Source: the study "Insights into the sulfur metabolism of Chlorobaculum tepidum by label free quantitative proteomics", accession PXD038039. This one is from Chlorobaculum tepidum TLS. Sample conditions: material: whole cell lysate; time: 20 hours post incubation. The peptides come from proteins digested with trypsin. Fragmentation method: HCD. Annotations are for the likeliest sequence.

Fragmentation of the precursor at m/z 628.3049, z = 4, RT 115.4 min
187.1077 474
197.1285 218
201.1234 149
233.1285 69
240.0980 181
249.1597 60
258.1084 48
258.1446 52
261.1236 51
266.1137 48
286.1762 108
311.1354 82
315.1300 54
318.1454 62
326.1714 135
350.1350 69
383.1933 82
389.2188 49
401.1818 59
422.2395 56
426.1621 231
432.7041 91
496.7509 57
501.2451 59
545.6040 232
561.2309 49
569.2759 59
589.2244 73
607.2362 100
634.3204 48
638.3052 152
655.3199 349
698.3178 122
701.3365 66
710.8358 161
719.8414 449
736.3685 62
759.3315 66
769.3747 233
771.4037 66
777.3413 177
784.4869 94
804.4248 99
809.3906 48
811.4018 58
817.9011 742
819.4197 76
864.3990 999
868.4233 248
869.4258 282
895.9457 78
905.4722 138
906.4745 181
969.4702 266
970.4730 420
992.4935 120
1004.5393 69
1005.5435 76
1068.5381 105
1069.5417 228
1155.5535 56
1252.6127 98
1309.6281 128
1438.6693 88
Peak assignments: 501.2451 = y3 +YRY; 638.3052 = y4 +H; 864.3990 = y6 +PE; 432.7041 = y6++; 992.4935 = y7 +K; 496.7509 = y7++; 1155.5535 = y8 +Y; 1252.6127 = y9 +P; 1309.6281 = y10 +G; 655.3199 = y10++; 1438.6693 = y11 +E; 719.8414 = y11++; 769.3747 = y12++ +V; 817.9011 = y13++ +P; 545.6040 = y13+++; 895.9457 = y15++ +GV; 258.1084 = b2 +EQ; 607.2362 = b5 +ADY; 777.3413 = b7 +IG; 569.2759 = y8-H2O++; 710.8358 = y11-H2O++; 809.3906 = y13-NH3++; 240.0980 = b2-H2O; 311.1354 = b3-H2O; 426.1621 = b4-H2O; 589.2244 = b5-H2O; 759.3315 = b7-H2O; 197.1285 = internal VP; 233.1285 = internal PY-CO; 261.1236 = internal PY; 315.1300 = internal QAD; 318.1454 = internal GPY; 326.1714 = internal PVE; 350.1350 = internal ADY; 383.1933 = internal PVEG; 389.2188 = internal PYK
Candidates, best first:
1) EQADYIGVPVEGPYKPEHYRY: 0.99
PTMs: none | Formula: C116H164N28O35 | Theoretical neutral mass: 2509.1914 Da | Precursor mass error: -0.4 ppm | Share of listed intensity explained: 61% | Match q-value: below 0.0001 | Protein match: Adenosylhomocysteinase (ahcY, Q8KEG8)